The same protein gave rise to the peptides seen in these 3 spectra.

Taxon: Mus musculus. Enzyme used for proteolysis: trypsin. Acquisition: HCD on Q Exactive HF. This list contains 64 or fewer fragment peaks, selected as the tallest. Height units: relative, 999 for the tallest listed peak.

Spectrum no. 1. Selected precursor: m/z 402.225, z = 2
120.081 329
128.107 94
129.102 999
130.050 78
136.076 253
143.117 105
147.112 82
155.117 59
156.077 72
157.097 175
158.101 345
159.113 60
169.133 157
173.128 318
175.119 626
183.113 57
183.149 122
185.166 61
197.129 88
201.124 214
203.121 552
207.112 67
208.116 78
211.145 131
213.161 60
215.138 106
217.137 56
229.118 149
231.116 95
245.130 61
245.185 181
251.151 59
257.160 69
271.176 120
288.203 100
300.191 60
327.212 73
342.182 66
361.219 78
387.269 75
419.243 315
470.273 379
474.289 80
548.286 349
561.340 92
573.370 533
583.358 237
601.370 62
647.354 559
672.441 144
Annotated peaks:
ion	m/z
a2	129.10
y1	175.12
y5	647.35
y4	548.29
y3	419.24
b2	157.10
y2-NH3	271.18
y2	288.20
Matches:
- GVVEMIR: 0.99

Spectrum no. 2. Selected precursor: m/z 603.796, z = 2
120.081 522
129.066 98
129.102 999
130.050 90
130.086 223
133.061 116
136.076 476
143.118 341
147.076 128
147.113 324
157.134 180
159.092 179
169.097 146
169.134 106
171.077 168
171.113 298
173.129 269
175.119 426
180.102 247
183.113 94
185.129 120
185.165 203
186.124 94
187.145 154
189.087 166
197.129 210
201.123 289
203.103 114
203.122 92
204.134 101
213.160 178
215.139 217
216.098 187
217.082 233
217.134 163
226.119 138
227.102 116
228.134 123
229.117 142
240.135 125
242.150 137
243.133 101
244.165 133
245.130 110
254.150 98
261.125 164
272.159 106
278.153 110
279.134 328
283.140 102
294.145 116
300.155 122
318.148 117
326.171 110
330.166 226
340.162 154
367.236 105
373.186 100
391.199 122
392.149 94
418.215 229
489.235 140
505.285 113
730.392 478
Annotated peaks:
ion	m/z
y1-H2O	129.10
y7	730.39
y1	147.11
b2	217.08
b3	330.17
y1-NH3	130.09
a2	189.09
y2-NH3	261.13
y5	505.29
y2	278.15
Matches:
- TDIM(+15.99)PQGVAMK: 0.99

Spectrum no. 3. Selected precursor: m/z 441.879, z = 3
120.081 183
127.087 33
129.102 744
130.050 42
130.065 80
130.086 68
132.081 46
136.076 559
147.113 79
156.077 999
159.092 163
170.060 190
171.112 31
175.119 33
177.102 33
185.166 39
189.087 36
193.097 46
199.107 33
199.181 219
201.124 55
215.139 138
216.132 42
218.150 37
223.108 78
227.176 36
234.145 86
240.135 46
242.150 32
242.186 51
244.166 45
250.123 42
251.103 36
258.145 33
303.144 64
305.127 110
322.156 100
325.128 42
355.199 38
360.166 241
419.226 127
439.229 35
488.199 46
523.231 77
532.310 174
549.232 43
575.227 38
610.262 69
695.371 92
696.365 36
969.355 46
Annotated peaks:
ion	m/z
y1	156.08
immonium Y	136.08
y3	360.17
a2	199.18
immonium F	120.08
b4-NH3 2+	234.15
internal SY-CO	223.11
y4	523.23
y5	610.26
y2	303.14
internal LK	242.19
internal KE-H2O	240.14
y8	969.36
internal KEDD	488.20
y9 2+	549.23
b2	227.18
internal SY	251.10
internal KE	258.15
Matches:
- LLKEDDSYGFH: 0.99

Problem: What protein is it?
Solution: Na(+)/H(+) exchange regulatory cofactor NHE-RF3 (Pdzk1, Q9JIL4).

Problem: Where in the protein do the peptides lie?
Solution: TDIMPQGVAMK (161-171), GVVEMIR (303-309), LLKEDDSYGFH (381-391).

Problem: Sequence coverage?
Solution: Together they cover 29 out of 519 residues (6%).